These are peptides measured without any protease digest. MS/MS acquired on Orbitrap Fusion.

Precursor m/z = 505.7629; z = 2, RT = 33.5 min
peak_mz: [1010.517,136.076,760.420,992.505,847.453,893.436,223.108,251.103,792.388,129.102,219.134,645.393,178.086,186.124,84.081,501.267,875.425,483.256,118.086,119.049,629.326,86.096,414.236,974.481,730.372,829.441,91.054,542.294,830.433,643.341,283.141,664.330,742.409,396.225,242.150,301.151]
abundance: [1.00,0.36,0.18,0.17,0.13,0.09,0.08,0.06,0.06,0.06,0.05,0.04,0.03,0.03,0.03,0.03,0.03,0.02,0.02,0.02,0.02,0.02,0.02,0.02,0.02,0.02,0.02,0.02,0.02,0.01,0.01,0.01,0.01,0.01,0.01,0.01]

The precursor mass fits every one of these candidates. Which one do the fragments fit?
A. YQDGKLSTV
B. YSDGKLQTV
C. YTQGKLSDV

B (YSDGKLQTV). b and y ion matches: 5 for A, 9 for B and 3 for C.

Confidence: confident, 99%
Assignments: [(118.09, "y1 +V"), (219.13, "y2 +T"), (645.39, "y6"), (760.42, "y7 +D"), (847.45, "y8 +S"), (251.10, "b2 +YS"), (664.33, "b6"), (792.39, "b7 +Q"), (893.44, "b8 +T"), (742.41, "y7-18"), (829.44, "y8-18"), (830.43, "y8-17"), (875.43, "b8-18"), (223.11, "a2"), (1010.52, "precursor"), (186.12, "int GK"), (242.15, "int LQ"), (301.15, "int DGK"), (414.24, "int DGKL"), (84.08, "imm K-17"), (86.10, "imm L/I"), (136.08, "imm Y")]